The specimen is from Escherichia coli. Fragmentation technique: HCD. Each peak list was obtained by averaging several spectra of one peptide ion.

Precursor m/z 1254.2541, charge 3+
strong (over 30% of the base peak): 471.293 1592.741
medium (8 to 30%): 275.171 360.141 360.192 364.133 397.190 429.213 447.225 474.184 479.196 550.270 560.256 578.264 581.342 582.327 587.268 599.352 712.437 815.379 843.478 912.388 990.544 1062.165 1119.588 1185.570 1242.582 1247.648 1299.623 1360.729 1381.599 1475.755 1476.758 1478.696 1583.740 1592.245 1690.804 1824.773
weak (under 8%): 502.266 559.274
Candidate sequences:
* YSMPVPMMNIIN(deam)GGEHADNNVDIQEFMIQPVGAK: very weak, 30%
* YSMPVPMMNIINGGEHADN(deam)NVDIQEFMIQPVGAK: very weak, 30%
* YSMPVPMMNIINGGEHADNN(deam)VDIQEFMIQPVGAK: very weak, 25%
Peak assignments (best match): y3 (275.171), int(PMM) (360.141), b3-H2O (364.133), y5 (471.293), int(PMMN) (474.184), b4 (479.196), a5 (550.270), b5-H2O (560.256), b5 (578.264), y6-NH3 (582.327), int(PMMNI) (587.268), y6 (599.352), y7 (712.437), y8 (843.478), y9 (990.544), y10 (1119.588), y23²⁺ (1242.582), y11 (1247.648), y12 (1360.729), y13 (1475.755), y13 13C (1476.758), y29-NH3²⁺ (1583.740), y29²⁺ (1592.245), y29²⁺ 13C (1592.741)